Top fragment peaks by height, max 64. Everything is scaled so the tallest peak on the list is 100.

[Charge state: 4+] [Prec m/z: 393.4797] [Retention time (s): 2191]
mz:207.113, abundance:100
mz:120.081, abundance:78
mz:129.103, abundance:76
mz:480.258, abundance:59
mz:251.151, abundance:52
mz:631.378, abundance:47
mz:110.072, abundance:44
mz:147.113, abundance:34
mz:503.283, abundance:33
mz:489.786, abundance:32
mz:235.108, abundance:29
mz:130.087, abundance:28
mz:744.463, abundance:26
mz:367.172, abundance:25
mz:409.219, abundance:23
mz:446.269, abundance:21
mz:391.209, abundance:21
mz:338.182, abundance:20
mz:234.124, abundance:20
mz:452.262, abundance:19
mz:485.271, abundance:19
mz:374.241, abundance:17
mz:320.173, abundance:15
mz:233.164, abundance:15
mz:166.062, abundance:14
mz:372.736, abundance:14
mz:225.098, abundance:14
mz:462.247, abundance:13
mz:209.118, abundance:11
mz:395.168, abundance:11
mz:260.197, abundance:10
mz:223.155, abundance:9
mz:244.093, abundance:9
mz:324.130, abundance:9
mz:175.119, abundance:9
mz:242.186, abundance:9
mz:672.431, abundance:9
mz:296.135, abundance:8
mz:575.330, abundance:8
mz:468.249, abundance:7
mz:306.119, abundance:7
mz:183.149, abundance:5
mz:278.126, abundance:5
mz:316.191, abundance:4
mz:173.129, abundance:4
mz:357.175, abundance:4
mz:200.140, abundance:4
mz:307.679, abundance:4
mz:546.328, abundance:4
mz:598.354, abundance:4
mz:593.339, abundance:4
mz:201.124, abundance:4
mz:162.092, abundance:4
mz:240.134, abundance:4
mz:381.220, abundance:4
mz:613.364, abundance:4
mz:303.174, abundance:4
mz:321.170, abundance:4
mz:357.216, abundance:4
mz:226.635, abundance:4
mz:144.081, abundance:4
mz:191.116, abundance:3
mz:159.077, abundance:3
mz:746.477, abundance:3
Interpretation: IHSAALSFLKENLK 99%
Mods: none; Elemental formula: C72H119N19O20; Matched intensity: 86%; Source protein: Volume-regulated anion channel subunit LRRC8C (Lrrc8c, Q8R502); Residues: 481-494; Residues whose order the peaks leave open: I1-H2
Peaks accounted for:
110.072	imm. H
120.081	imm. F
129.103	y(1)-H2O
130.087	y(1)-NH3
147.113	y(1)
159.077	int(SA)
173.129	int(LS-CO)
201.124	int(LS)
207.113	int(SF-CO)
223.155	a(2)
225.098	int(HS)
235.108	int(SF)
242.186	y(2)-H2O
244.093	int(EN)
251.151	b(2)
260.197	y(2)
278.126	int(HSA-H2O)
296.135	int(HSA)
307.679	y(5)-NH3++
316.191	y(5)++
320.173	b(3)-H2O
338.182	b(3)
357.175	int(ENL)
357.216	y(3)-NH3
367.172	int(HSAA)
372.736	y(6)++
374.241	y(3)
391.209	b(4)-H2O
409.219	b(4)
446.269	y(7)++
452.262	a(5)
462.247	b(5)-H2O
480.258	b(5)
485.271	y(4)-H2O
489.786	y(8)++
503.283	y(4)
546.328	y(9)++
575.330	b(6)-H2O
593.339	b(6)
613.364	y(5)-H2O
631.378	y(5)
744.463	y(6)

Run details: The sample comes from Mus musculus. The study asks how glucose availability shapes the cargo of extracellular vesicles released by gastric cancer cells. GAN-KP mouse gastric cancer cells were cultured in normal glucose, high glucose or long-term high glucose (a model of chronic diabetes), and EVs from the conditioned media were profiled by proteomics and transcriptomics. The sample: strain: GAN-KP gastric cancer cells; material: extracellular vesicles from conditioned medium. Proteolysis: trypsin. Instrument used: Q Exactive.